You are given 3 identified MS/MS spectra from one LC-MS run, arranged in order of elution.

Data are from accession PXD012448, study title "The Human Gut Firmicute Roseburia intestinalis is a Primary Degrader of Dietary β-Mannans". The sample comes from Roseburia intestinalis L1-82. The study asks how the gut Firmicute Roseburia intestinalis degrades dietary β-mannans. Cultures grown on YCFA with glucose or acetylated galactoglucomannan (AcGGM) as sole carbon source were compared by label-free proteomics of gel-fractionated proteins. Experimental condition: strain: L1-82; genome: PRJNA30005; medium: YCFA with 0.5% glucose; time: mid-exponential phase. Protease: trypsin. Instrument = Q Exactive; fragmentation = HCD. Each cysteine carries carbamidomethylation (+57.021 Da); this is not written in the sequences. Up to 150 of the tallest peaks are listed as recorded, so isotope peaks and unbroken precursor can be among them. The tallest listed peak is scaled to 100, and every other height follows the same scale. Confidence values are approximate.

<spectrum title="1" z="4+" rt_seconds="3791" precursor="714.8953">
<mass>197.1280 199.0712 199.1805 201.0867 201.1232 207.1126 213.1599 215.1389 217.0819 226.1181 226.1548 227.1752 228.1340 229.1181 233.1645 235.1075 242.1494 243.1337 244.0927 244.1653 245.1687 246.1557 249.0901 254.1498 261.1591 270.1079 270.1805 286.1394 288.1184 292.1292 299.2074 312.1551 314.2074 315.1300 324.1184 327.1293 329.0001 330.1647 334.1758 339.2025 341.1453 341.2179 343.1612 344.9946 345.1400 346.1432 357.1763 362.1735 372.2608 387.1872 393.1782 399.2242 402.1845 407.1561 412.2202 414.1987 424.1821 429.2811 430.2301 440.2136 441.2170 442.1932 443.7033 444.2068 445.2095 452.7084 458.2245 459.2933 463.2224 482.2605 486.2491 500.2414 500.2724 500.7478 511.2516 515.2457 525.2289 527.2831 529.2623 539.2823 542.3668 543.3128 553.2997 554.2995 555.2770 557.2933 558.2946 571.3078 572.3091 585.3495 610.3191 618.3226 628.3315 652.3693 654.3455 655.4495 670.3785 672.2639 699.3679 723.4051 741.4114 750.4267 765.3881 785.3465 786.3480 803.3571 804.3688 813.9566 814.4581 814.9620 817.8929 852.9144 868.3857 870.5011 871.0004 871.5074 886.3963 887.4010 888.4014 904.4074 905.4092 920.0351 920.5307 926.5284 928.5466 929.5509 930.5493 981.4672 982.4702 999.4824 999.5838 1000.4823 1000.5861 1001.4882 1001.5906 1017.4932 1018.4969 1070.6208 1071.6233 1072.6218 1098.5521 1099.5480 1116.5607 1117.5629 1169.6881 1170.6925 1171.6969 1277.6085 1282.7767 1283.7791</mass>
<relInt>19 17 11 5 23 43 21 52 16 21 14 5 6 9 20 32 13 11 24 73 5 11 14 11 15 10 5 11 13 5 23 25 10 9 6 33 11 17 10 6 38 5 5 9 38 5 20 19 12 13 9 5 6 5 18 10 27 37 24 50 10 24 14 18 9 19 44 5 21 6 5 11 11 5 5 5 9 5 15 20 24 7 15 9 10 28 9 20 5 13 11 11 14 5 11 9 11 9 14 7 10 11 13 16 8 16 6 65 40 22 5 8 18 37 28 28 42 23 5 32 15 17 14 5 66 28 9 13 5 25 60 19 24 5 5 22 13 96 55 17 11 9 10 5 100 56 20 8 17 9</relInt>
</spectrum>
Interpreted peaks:
- b2-H2O, 197.1280
- internal-DT-H2O, 199.0712
- internal-IL-CO, 199.1805
- internal-LV, 213.1599
- b2, 215.1389
- internal-DT, 217.0819
- internal-PQ, 226.1181
- y2-H2O, 226.1548
- internal-IL, 227.1752
- internal-IGA, 242.1494
- internal-EI, 243.1337
- internal-QD, 244.0927
- y2, 244.1653
- y2 M+1, 245.1687
- internal-M[Oxidation]T, 249.0901
- internal-ADT-H2O, 270.1079
- internal-VIG, 270.1805
- internal-ADT, 288.1184
- internal-LGK, 299.2074
- internal-DTL-H2O, 312.1551
- internal-TLV, 314.2074
- internal-QDT-H2O, 327.1293
- internal-DTL, 330.1647
- a3, 334.1758
- internal-PQD, 341.1453
- internal-VIGA, 341.2179
- internal-QDT, 345.1400
- internal-M[Oxidation]TP, 346.1432
- internal-IGAD, 357.1763
- b3, 362.1735
- y3, 372.2608
- internal-GSEI, 387.1872
- b4-CH4SO, 399.2242
- y4, 429.2811
- internal-TPQD, 442.1932
- internal-QDTL, 458.2245
- b4, 463.2224
- y5, 542.3668
- internal-PQDTL, 555.2770
- y12^2+, 585.3495
- internal-PQDTLV, 654.3455
- y6, 655.4495
- y22^3+, 723.4051
- y15-NH3^2+, 741.4114
- b7-H2O, 785.3465
- b7-H2O M+1, 786.3480
- b7, 803.3571
- y17^2+, 813.9566
- y17^2+ M+1, 814.4581
- y17^2+ M+2, 814.9620
- y18^2+, 870.5011
- y18^2+ M+1, 871.0004
- y18^2+ M+2, 871.5074
- b8-H2O, 886.3963
- b8-H2O M+1, 887.4010
- b8-H2O M+2, 888.4014
- b8, 904.4074
- b8 M+1, 905.4092
- y19^2+, 920.0351
- y19^2+ M+1, 920.5307
- y9, 928.5466
- y9 M+1, 929.5509
- y9 M+2, 930.5493
- b9-H2O, 999.4824
- y10, 999.5838
- b9-H2O M+1, 1000.4823
- y10 M+1, 1000.5861
- b9-H2O M+2, 1001.4882
- y10 M+2, 1001.5906
- b9, 1017.4932
- b9 M+1, 1018.4969
- y11, 1070.6208
- y11 M+1, 1071.6233
- y11 M+2, 1072.6218
- b10-H2O, 1098.5521
- b10-H2O M+1, 1099.5480
- b10, 1116.5607
- b10 M+1, 1117.5629
- y12, 1169.6881
- y12 M+1, 1170.6925
- y12 M+2, 1171.6969
- y13, 1282.7767
- y13 M+1, 1283.7791
Rank 1: TLM[Oxidation]TPQDTLVIGADTIVAAGSEILGKPK via the M+1 peak
Est. probability: 0.99
Lower-ranked matches: none close
Source protein: dTTP/UTP pyrophosphatase (maf, C7GAA4)
Order not shown by the fragments: T1-L2, P5-Q6, G12-T15, G20-E22, P27-K28

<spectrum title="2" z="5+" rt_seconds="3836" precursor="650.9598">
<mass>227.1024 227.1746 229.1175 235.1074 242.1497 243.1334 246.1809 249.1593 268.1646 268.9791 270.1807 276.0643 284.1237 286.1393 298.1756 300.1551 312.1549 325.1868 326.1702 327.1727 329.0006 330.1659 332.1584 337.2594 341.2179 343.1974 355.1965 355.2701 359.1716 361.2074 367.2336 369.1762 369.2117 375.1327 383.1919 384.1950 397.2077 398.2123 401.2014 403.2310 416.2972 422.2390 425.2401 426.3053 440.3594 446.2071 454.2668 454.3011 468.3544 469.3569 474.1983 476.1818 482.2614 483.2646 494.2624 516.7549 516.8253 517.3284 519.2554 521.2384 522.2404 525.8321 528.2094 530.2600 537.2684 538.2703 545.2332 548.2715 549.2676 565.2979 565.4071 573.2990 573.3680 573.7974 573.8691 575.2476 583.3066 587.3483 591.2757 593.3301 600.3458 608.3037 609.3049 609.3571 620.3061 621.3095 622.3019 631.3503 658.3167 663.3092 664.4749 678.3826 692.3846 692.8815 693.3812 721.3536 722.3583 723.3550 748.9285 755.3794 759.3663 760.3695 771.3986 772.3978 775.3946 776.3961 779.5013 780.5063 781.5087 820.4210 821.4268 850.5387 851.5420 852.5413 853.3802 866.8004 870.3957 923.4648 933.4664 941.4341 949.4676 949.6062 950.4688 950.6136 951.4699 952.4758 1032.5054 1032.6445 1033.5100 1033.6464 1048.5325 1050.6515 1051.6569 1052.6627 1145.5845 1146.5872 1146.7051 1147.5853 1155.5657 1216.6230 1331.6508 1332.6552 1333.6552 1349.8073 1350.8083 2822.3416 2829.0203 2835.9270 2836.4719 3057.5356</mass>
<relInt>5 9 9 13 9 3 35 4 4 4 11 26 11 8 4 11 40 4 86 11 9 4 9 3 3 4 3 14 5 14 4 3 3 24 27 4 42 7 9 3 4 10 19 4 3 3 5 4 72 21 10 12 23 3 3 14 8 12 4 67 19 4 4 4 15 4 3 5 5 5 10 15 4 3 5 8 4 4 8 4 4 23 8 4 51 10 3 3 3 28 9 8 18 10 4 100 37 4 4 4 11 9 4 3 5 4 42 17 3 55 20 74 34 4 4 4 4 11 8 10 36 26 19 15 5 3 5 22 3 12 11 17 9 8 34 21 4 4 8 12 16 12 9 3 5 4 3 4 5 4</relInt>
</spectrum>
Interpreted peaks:
- internal-LL, 227.1746
- internal-ID, 229.1175
- y2, 246.1809
- internal-APV, 268.1646
- internal-CD, 276.0643
- internal-DAP, 284.1237
- internal-VDA, 286.1393
- internal-IAD, 300.1551
- internal-PVD, 312.1549
- internal-NPI, 325.1868
- internal-PID, 326.1702
- internal-PID M+1, 327.1727
- internal-EVT, 330.1659
- b3-H2O, 337.2594
- y3-H2O, 343.1974
- b3, 355.2701
- internal-FPN, 359.1716
- y3, 361.2074
- internal-VCD, 375.1327
- internal-PVDA, 383.1919
- internal-PVDA M+1, 384.1950
- internal-PIDA, 397.2077
- internal-PIDA M+1, 398.2123
- internal-TIAD, 401.2014
- internal-PNPI, 422.2390
- internal-LPVD, 425.2401
- a4, 440.3594
- b4, 468.3544
- b4 M+1, 469.3569
- internal-DFPN, 474.1983
- internal-TVCD, 476.1818
- internal-PVDAV, 482.2614
- internal-PVDAV M+1, 483.2646
- internal-PIDAP, 494.2624
- b10-H2O^2+, 516.8253
- b10-H2O^2+ M+1, 517.3284
- y4, 521.2384
- y4 M+1, 522.2404
- b10^2+, 525.8321
- internal-PNPID, 537.2684
- internal-PNPID M+1, 538.2703
- b5, 565.4071
- y10^2+, 573.2990
- b11-H2O^2+, 573.3680
- y10^2+ M+1, 573.7974
- b11-H2O^2+ M+1, 573.8691
- internal-PVDAVT, 583.3066
- internal-PIDAPV, 593.3301
- internal-PNPIDA, 608.3037
- internal-PNPIDA M+1, 609.3049
- y5, 620.3061
- y5 M+1, 621.3095
- b6, 664.4749
- y6, 721.3536
- y6 M+1, 722.3583
- y6 M+2, 723.3550
- y14^2+, 771.3986
- b7, 779.5013
- b7 M+1, 780.5063
- b7 M+2, 781.5087
- y7, 820.4210
- y7 M+1, 821.4268
- b8, 850.5387
- b8 M+1, 851.5420
- b8 M+2, 852.5413
- y8, 949.4676
- b9, 949.6062
- y8 M+1, 950.4688
- b9 M+1, 950.6136
- y8 M+2, 951.4699
- y8 M+3, 952.4758
- b10-H2O, 1032.6445
- b10-H2O M+1, 1033.6464
- y9, 1048.5325
- b10, 1050.6515
- b10 M+1, 1051.6569
- b10 M+2, 1052.6627
- y10, 1145.5845
- y10 M+1, 1146.5872
- b11-NH3, 1146.7051
- y10 M+2, 1147.5853
- y11, 1216.6230
- y12, 1331.6508
- y12 M+1, 1332.6552
- y12 M+2, 1333.6552
- b13, 1349.8073
- b13 M+1, 1350.8083
Rank 1: KLLLPVDAVTIADFPNPIDAPVEVTVCDVK via the M+2 peak
Est. probability: 0.95
Lower-ranked matches: none close
Source protein: Phosphoglycerate kinase (pgk, C7GDN2)
Order not shown by the fragments: K1-L3, I11-D13, F14-N16, P17-I18, V29-K30

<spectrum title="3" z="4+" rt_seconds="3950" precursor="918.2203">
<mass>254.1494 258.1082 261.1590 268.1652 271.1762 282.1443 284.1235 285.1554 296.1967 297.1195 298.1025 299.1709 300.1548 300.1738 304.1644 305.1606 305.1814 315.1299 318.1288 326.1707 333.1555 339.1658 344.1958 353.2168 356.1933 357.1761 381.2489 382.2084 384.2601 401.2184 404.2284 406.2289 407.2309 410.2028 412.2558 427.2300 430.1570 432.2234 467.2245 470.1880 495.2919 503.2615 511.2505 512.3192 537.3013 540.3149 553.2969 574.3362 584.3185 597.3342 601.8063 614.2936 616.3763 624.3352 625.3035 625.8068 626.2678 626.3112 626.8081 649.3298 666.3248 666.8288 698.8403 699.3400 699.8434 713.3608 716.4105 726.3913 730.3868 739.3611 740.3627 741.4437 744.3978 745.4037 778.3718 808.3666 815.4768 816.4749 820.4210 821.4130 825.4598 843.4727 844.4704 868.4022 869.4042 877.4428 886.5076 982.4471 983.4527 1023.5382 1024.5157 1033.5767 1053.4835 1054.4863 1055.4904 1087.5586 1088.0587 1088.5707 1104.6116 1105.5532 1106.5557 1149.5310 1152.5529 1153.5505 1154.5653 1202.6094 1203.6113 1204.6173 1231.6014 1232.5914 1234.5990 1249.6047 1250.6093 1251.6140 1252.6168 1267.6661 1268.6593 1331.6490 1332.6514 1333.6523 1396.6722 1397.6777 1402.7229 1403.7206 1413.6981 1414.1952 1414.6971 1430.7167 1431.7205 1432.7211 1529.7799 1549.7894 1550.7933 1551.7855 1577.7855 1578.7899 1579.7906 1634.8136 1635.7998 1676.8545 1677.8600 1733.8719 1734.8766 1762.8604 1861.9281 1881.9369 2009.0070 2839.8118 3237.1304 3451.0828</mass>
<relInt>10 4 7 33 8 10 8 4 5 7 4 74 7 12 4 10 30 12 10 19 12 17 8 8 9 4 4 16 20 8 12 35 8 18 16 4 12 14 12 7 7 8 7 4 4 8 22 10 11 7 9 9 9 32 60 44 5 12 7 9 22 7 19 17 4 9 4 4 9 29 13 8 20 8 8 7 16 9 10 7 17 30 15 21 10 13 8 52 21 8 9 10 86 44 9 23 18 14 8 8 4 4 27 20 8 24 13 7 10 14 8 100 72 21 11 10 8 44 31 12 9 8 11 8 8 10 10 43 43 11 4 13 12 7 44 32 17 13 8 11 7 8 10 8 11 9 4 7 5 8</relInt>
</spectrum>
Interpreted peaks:
- internal-PVA, 268.1652
- a3, 271.1762
- b3-NH3, 282.1443
- internal-VAN, 285.1554
- internal-ANE-H2O, 297.1195
- b3, 299.1709
- b3 M+1, 300.1738
- internal-GFV, 304.1644
- y3, 305.1814
- internal-ANE, 315.1299
- internal-VPE, 326.1707
- internal-GAGF, 333.1555
- internal-FVP, 344.1958
- internal-QGIG, 356.1933
- internal-PVAN, 382.2084
- a4, 384.2601
- internal-GFVP, 401.2184
- y4, 406.2289
- y4 M+1, 407.2309
- b4, 412.2558
- internal-ANED, 430.1570
- internal-PVANE, 511.2505
- a6, 512.3192
- b6, 540.3149
- y5, 553.2969
- b7, 597.3342
- y6, 624.3352
- y12^2+, 625.3035
- y12^2+ M+1, 625.8068
- y12^2+ M+2, 626.3112
- y12^2+ M+3, 626.8081
- y13^2+, 698.8403
- y13^2+ M+1, 699.3400
- y13^2+ M+2, 699.8434
- a8, 716.4105
- b8-H2O, 726.3913
- y7, 739.3611
- y7 M+1, 740.3627
- b8, 744.3978
- b8 M+1, 745.4037
- a9, 815.4768
- a9 M+1, 816.4749
- b9-H2O, 825.4598
- b9, 843.4727
- b9 M+1, 844.4704
- y8, 868.4022
- y8 M+1, 869.4042
- y9, 982.4471
- y9 M+1, 983.4527
- y10, 1053.4835
- y10 M+1, 1054.4863
- y10 M+2, 1055.4904
- b20^2+, 1087.5586
- b20^2+ M+1, 1088.0587
- y11, 1152.5529
- y11 M+1, 1153.5505
- y12-H2O, 1231.6014
- y12, 1249.6047
- y12 M+1, 1250.6093
- y12 M+2, 1251.6140
- y12 M+3, 1252.6168
- y13, 1396.6722
- y13 M+1, 1397.6777
- y25^2+, 1413.6981
- y25^2+ M+1, 1414.1952
- y25^2+ M+2, 1414.6971
Rank 1: IQGIGAGFVPEVLDTRIYDEVFPVANEDAFTTGK via the M+1 peak
Est. probability: 0.99
Lower-ranked matches: none close
Source protein: cysteine synthase (cysK, C7GAZ8)
Order not shown by the fragments: I1-G3, G5-A6, P10-E20, T32-K34